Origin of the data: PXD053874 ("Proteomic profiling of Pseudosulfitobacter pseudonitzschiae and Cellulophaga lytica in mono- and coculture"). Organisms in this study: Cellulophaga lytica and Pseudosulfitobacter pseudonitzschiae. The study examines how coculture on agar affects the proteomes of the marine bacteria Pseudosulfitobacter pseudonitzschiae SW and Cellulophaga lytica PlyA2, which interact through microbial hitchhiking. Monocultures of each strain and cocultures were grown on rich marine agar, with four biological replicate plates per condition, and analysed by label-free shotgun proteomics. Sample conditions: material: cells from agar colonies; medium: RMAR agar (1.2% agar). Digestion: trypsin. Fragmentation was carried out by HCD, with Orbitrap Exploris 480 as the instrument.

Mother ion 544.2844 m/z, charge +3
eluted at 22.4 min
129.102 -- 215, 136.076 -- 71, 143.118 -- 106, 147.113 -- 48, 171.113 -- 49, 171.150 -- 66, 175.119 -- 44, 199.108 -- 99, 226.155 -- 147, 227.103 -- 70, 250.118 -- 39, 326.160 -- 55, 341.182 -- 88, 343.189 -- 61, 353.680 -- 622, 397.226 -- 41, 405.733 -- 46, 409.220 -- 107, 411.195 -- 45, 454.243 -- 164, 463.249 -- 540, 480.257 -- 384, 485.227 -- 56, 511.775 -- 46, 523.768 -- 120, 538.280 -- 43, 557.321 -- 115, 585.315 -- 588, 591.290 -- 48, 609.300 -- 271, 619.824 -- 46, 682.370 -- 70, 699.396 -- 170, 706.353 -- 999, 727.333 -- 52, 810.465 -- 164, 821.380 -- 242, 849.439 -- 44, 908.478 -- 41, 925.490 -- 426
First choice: WRLEPKDPEAYAR
Certainty: near certain
Formula: C74H111N21O21
Calculated monoisotopic mass: 1629.8263 Da
Error: +3.1 ppm
Matched intensity: 86%
Bonds covered: 9 of 12
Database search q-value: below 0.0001
Taxon: Cellulophaga lytica
Precursor neutral mass: 1629.831 Da
Order taken from the database: W1-R2, L3-E4, Y11-A12
Peak annotations:
- 136.076: imm(Y)
- 175.119: y(1)
- 199.108: internal-EP-CO
- 226.155: internal-PK
- 227.103: internal-EP
- 326.160: b(2)-NH3
- 341.182: internal-PKD
- 343.189: b(2)
- 353.680: y(6) 2+
- 397.226: b(6)-NH3 2+
- 405.733: b(6) 2+
- 409.220: y(3)
- 411.195: y(7) 2+
- 454.243: b(7)-H2O 2+
- 463.249: b(7) 2+
- 480.257: y(4)
- 511.775: b(8) 2+
- 523.768: y(9) 2+
- 538.280: precursor-H2O 3+
- 557.321: a(4)
- 585.315: b(4)
- 591.290: y(5)-H2O
- 609.300: y(5)
- 682.370: b(5)
- 706.353: y(6)
- 810.465: b(6)
- 821.380: y(7)
- 925.490: b(7)